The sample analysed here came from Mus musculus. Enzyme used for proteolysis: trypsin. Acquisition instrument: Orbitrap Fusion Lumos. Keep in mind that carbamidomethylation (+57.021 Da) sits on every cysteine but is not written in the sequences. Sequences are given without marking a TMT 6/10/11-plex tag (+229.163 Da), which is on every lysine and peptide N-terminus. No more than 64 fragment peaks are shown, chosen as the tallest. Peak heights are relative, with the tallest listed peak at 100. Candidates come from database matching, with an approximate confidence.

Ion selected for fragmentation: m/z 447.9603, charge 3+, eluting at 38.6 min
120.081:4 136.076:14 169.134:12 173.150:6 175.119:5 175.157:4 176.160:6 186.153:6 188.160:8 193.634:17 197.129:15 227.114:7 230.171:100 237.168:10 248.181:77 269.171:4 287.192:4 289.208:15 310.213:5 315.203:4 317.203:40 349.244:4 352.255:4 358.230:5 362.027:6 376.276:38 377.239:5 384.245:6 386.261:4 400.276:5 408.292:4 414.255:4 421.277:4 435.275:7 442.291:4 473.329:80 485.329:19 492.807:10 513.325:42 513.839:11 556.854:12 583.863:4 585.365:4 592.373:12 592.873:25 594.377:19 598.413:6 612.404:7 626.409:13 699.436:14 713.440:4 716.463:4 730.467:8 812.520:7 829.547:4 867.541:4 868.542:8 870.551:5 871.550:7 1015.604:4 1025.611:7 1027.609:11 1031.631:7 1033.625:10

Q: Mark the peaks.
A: 376.276 (y1 +K); 473.329 (y2 +P); 237.168 (y2++); 716.463 (y4 +SR); 829.547 (y5 +I); 317.203 (b1 +S); 414.255 (b2 +P); 513.325 (b3 +V); 626.409 (b4 +I); 713.440 (b5 +S); 435.275 (b6++ +R); 612.404 (y3-NH3); 699.436 (y4-NH3); 812.520 (y5-NH3); 289.208 (a1); 386.261 (a2); 485.329 (a3); 598.413 (a4); 310.213 (int PVI); 230.171 (cleaved tag)

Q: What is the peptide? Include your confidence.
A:
1. SPVISRPK - very strong